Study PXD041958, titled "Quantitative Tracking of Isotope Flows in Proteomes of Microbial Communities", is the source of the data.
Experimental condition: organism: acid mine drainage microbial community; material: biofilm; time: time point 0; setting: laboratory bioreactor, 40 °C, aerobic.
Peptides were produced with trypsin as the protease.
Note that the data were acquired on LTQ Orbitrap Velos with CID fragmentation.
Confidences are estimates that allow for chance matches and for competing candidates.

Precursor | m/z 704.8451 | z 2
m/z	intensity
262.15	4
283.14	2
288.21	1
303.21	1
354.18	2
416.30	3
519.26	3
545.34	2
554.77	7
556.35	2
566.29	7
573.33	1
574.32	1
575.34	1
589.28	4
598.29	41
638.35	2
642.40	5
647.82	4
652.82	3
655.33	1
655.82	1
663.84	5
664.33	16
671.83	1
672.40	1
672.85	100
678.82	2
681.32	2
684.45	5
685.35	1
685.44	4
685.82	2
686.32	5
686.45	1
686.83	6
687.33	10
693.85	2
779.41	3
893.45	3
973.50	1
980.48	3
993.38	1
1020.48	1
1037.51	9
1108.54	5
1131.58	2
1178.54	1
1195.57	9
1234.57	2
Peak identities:
* 303.21 = y2
* 416.30 = y3
* 545.34 = y4
* 779.41 = y6
* 893.45 = y7
* 980.48 = y8
* 1037.51 = y9
* 519.26 = y9²⁺
* 1108.54 = y10
* 554.77 = y10²⁺
* 1195.57 = y11
* 598.29 = y11²⁺
* 647.82 = y12²⁺
* 1234.57 = b12
* 973.50 = y9-CH4SO
* 1020.48 = y9-NH3
* 1131.58 = y11-CH4SO
* 1178.54 = y11-NH3
* 566.29 = y11-CH4SO²⁺
* 589.28 = y11-H2O²⁺
* 283.14 = b3-H2O
* 354.18 = b4-H2O
* 672.85 = parent-CH4SO²⁺
Match: NVSAGSNSM[Oxidation]ELKR
Probability correct: 99%
Modifications: oxidation on M9; Calculated monoisotopic mass: 1407.6776 Da; Mass error: -1.4 ppm; Matched intensity: 71%; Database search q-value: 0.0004